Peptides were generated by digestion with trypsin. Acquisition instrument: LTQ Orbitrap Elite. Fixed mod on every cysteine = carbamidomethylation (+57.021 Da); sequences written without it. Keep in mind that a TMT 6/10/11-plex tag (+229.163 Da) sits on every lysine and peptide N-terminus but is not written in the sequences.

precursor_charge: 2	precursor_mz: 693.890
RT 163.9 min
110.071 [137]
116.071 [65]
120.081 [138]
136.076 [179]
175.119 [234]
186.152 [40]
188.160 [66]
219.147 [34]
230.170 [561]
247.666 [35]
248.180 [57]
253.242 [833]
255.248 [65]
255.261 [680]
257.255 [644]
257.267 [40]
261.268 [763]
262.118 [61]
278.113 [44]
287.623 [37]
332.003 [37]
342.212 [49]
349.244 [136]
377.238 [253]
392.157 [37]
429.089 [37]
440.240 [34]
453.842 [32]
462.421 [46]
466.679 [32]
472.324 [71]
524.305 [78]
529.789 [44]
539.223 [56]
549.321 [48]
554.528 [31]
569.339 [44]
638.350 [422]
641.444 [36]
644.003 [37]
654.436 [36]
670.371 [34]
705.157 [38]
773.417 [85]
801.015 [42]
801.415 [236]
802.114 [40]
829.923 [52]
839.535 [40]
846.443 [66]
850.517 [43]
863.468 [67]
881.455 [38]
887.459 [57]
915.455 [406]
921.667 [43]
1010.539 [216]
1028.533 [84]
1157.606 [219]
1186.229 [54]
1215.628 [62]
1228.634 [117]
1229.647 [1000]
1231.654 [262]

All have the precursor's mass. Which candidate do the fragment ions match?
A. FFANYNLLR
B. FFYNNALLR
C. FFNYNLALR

C = FFNYNLALR.

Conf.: almost certain, 99%
Identified fragments:
120.081  imm F
136.076  imm Y
175.119  y1
230.170  whole tag
342.212  y3-NH3
349.244  a1
377.238  b1
392.157  int(NYN)
472.324  y4
524.305  b2
539.223  int(FNYN)
569.339  y5-NH3
638.350  b3
773.417  a4
801.415  b4
846.443  y7-NH3
863.468  y7
887.459  a5
915.455  b5
1010.539  y8
1028.533  b6